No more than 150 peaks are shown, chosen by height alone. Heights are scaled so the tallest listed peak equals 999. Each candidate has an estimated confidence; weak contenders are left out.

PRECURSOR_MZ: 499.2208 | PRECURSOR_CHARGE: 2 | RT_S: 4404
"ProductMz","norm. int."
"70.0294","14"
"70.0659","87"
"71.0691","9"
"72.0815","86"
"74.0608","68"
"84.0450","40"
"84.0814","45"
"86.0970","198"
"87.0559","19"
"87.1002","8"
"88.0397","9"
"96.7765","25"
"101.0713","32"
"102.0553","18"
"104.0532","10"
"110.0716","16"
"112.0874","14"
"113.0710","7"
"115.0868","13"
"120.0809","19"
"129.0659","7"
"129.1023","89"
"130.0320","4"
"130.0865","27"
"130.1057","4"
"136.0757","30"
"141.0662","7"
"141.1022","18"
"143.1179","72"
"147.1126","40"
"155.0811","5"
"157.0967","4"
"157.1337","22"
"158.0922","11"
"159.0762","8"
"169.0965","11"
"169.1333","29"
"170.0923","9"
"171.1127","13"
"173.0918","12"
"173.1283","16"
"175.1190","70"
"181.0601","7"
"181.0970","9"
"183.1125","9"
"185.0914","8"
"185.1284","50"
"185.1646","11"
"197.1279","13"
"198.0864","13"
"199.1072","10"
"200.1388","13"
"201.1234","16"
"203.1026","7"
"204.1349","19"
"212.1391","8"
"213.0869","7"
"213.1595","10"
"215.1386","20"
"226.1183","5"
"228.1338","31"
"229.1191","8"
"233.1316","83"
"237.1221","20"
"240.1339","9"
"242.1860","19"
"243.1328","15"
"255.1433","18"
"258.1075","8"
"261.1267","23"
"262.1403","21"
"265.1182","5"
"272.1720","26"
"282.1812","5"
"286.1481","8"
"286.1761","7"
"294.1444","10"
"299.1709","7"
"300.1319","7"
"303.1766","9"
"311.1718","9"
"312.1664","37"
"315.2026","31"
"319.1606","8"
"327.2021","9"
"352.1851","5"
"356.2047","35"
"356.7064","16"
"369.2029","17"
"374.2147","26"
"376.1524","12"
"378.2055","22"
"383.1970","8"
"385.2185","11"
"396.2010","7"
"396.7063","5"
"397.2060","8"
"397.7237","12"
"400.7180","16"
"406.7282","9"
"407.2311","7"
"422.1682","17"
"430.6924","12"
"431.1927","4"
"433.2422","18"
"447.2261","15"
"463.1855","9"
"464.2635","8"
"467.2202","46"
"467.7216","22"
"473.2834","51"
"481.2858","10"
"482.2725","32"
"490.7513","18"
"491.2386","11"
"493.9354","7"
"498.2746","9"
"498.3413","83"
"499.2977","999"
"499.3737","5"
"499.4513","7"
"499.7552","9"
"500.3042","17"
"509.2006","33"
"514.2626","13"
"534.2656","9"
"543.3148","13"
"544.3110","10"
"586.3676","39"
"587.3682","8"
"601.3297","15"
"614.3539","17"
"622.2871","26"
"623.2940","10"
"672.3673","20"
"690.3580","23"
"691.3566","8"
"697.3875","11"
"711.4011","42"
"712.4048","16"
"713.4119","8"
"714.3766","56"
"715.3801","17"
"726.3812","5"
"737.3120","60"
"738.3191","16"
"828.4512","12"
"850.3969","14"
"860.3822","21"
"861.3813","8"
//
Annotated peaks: y1 +K 147.1126, y2 +D 262.1403, y3 +C(cam) 422.1682, y4 +S 509.2006, y5 +L 622.2871, y6 +D 737.3120, y7 +L 850.3969, b2 +M(ox)L 261.1267, b3 +D 376.1524, y1-H2O 129.1023, y1-NH3 130.0865, b2-CH4SO 197.1279, a2 233.1316, precursor-CH4SO²⁺ 467.2202, imm(K-NH3) 84.0814, imm(L/I) 86.0970, imm(D) 88.0397, imm(M) 104.0532, imm(L/I) iso1 87.1002, y1-H2O iso1 130.1057, precursor-CH4SO²⁺ iso1 467.7216, y5 iso1 623.2940, y6 iso1 738.3191
Match: M(ox)LDLSC(cam)DK (99%)
PTMs: oxidation on M1 and carbamidomethylation on C6
Chemical formula: C39H68N10O16S2
Calculated monoisotopic mass: 996.4256 Da
Precursor error: +1.4 ppm
Matched intensity: 20%
Backbone bonds with an ion: 7 of 7
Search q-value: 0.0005
Order taken from the database: none
Probable co-eluting peptide: IATPAVEPAK [z=2] - b2 185.1284, b3 286.1761, y3 315.2026, y5 543.3148, y6 614.3539, y7 711.4011

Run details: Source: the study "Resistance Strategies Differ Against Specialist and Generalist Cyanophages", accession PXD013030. Protease: trypsin. MS/MS on Q Exactive, fragmentation by HCD.